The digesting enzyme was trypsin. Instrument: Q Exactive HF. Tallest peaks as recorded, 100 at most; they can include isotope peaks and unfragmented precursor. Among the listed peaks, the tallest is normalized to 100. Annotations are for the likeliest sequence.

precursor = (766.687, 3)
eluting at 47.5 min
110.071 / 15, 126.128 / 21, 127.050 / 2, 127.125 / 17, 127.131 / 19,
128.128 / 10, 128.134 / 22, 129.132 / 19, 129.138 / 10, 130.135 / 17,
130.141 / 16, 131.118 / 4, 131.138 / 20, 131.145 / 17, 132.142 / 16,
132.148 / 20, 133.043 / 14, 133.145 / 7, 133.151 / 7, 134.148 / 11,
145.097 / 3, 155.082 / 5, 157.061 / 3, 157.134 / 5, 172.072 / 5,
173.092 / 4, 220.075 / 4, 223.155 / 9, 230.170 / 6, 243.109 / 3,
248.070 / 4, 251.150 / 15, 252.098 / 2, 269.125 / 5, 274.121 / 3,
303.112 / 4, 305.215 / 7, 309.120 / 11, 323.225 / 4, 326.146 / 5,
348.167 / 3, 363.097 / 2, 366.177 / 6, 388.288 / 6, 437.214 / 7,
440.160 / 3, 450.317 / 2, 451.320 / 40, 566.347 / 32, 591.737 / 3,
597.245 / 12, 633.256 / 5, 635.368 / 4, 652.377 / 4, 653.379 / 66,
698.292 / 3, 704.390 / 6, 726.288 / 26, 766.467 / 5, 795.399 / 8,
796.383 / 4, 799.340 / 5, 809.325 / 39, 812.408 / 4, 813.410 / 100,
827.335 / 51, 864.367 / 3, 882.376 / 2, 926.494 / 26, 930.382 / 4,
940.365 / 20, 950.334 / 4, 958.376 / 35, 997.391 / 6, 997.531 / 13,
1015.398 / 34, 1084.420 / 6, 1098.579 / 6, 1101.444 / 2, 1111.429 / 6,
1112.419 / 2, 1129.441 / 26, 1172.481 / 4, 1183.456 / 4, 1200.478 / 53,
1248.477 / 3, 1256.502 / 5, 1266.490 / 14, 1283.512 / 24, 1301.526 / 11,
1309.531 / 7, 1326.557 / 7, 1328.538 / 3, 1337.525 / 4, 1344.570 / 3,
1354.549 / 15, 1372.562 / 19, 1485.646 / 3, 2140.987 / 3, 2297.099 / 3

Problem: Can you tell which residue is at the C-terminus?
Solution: Lysine (K)

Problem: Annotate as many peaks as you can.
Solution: 110.071 = immonium H | 126.128 = tag reporter | 127.125 = tag reporter | 127.131 = tag reporter | 128.128 = tag reporter | 128.134 = tag reporter | 129.132 = tag reporter | 129.138 = tag reporter | 130.135 = tag reporter | 130.141 = tag reporter | 131.138 = tag reporter | 131.145 = tag reporter | 132.142 = tag reporter | 132.148 = tag reporter | 133.043 = immonium C(cam) | 133.145 = tag reporter | 133.151 = tag reporter | 134.148 = tag reporter | 145.097 = internal AT-CO | 155.082 = internal AT-H2O | 172.072 = internal GN | 173.092 = internal AT | 220.075 = internal C(+57.02)S-CO | 223.155 = a2 | 243.109 = internal GNA | 248.070 = internal C(+57.02)S | 251.150 = b2 | 274.121 = internal IC(+57.02) | 303.112 = internal MGN | 305.215 = intact tag | 348.167 = b3-H2O | 363.097 = internal C(+57.02)SD | 366.177 = b3 | 437.214 = b4 | 451.320 = y1 | 566.347 = y2 | 591.737 = b11-H2O²⁺ | 597.245 = b5 | 635.368 = y3-H2O | 653.379 = y3 | 698.292 = a6 | 726.288 = b6 | 795.399 = y4-H2O | 796.383 = y4-NH3 | 799.340 = a7 | 809.325 = b7-H2O | 813.410 = y4 | 827.335 = b7 | 926.494 = y5 | 930.382 = a8 | 940.365 = b8-H2O | 958.376 = b8 | 997.391 = b9-H2O | 997.531 = y6 | 1015.398 = b9 | 1098.579 = y7 | 1101.444 = a10 | 1111.429 = b10-H2O | 1112.419 = b10-NH3 | 1129.441 = b10 | 1172.481 = a11 | 1183.456 = b11-NH3 | 1200.478 = b11 | 1283.512 = b12-H2O | 1301.526 = b12 | 1344.570 = a13 | 1354.549 = b13-H2O | 1372.562 = b13 | 1485.646 = b14

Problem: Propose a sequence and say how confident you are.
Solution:
1) HLDAC(+57.02)ETMGNATAIC(+57.02)SDK(+304.21)	0.99

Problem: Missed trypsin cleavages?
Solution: None were missed.